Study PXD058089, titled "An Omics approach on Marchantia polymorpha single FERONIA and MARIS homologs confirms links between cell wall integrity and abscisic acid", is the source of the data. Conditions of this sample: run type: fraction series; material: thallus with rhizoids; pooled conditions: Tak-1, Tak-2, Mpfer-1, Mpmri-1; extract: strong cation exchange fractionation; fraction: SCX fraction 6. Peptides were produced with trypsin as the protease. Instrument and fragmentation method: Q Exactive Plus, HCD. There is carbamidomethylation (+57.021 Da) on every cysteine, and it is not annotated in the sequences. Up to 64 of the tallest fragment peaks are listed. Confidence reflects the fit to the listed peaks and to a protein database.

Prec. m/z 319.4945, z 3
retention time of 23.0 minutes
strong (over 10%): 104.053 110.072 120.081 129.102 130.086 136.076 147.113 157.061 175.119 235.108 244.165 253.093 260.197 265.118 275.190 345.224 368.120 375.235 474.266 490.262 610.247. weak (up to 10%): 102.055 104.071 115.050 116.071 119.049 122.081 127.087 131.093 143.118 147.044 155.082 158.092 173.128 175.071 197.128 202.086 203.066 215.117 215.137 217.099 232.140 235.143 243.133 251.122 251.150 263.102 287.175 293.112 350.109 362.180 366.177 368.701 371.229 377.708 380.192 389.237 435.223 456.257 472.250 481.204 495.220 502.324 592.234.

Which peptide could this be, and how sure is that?
* SDDHLEIK - almost certain

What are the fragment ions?
E immonium (102.055), H immonium (110.072), y1-H2O+ (129.102), y1-NH3+ (130.086), y1+ (147.113), a2+ (175.071), b2+ (203.066), y2+ (260.197), internal HLE-H2O (362.180), internal DHL (366.177), internal DDH (368.120), y6-H2O++ (368.701), y3-H2O+ (371.229), y6++ (377.708), internal HLE (380.192), y3+ (389.237), y7++ (435.223), internal DDHL (481.204), internal DHLE (495.220), y4+ (502.324)

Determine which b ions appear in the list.
b2.

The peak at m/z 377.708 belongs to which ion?
m/z 377.708 is assigned as y6++, that is, the last 6 residues (DHLEIK), charge 2+.

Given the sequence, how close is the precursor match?
Using the theoretical m/z of 319.4943, one obtains an error of +0.6 ppm.

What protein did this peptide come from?
Alpha-mannosidase (AXG93_669s1110, A0A176WC57), residues 760 to 767.